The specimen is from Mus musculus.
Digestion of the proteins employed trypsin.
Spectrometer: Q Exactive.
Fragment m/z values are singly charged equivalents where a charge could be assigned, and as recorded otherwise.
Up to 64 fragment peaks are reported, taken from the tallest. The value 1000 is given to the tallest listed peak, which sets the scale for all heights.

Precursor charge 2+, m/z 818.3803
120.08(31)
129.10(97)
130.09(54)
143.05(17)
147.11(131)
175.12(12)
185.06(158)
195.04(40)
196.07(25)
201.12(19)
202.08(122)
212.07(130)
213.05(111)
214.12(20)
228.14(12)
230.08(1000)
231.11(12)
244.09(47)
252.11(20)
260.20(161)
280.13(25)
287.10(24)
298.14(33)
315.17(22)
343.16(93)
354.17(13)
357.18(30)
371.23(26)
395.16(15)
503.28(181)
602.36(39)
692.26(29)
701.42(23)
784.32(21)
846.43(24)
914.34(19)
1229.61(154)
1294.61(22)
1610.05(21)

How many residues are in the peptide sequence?
Length: 14 residues.

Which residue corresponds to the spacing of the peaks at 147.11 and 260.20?
The gap equals 113.09 and corresponds to leucine or isoleucine (L/I), which has a residue mass of 113.08.

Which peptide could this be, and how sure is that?
DNISDENM[Oxidation]VVNELK, 0.99

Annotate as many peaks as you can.
147.11: y1 +K | 260.20: y2 +L | 503.28: y4 +NE | 602.36: y5 +V | 701.42: y6 +V | 230.08: b2 +DN | 343.16: b3 +I | 129.10: y1-H2O | 130.09: y1-NH3 | 371.23: y3-H2O | 212.07: b2-H2O | 213.05: b2-NH3 | 202.08: a2 | 315.17: a3 | 201.12: internal-IS | 214.12: internal-VN | 228.14: internal-NI | 244.09: internal-EN | 357.18: internal-NEL